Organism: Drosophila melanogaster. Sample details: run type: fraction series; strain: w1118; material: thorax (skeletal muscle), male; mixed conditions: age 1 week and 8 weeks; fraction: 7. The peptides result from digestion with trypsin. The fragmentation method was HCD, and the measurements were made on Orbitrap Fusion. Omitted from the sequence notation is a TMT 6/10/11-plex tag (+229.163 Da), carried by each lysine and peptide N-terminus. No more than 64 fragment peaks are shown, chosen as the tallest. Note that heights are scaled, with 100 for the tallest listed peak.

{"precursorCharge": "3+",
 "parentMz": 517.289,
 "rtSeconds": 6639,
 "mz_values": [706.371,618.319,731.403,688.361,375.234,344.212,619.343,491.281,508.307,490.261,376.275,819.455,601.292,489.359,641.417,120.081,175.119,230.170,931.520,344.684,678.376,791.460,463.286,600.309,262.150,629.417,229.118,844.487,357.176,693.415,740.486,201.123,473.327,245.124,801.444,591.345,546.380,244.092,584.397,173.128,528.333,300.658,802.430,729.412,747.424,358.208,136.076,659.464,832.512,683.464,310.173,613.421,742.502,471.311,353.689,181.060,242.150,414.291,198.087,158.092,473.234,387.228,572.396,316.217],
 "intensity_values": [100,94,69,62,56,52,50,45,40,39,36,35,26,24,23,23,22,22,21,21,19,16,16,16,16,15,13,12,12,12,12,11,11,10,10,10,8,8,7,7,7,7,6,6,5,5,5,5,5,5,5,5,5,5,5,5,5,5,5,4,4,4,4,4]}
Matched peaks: 175.119 y1; 262.150 y2; 375.234 y3; 490.261 y4; 618.319 y5; 731.403 y6; 844.487 y7; 931.520 y8; 344.212 b1; 491.281 b2; 619.343 b3; 706.371 b4; 819.455 b5; 158.092 y1-NH3; 245.124 y2-NH3; 358.208 y3-NH3; 473.234 y4-NH3; 600.309 y5-H2O; 601.292 y5-NH3; 300.658 y5-H2O²⁺; 688.361 b4-H2O; 801.444 b5-H2O; 802.430 b5-NH3; 316.217 a1; 463.286 a2; 591.345 a3; 678.376 a4; 791.460 a5; 173.128 internal SL-CO; 201.123 internal SL; 229.118 internal DL; 242.150 internal IQ; 244.092 internal QD; 357.176 internal IQD; 120.081 Imm-F; 230.170 cleaved tag
Peptide: NFQSLIQDLSR
Conf.: 99%
Bond coverage: 10 of 10 | Protein match: Muscle-specific protein 300 kDa (Msp300, M9MRD1)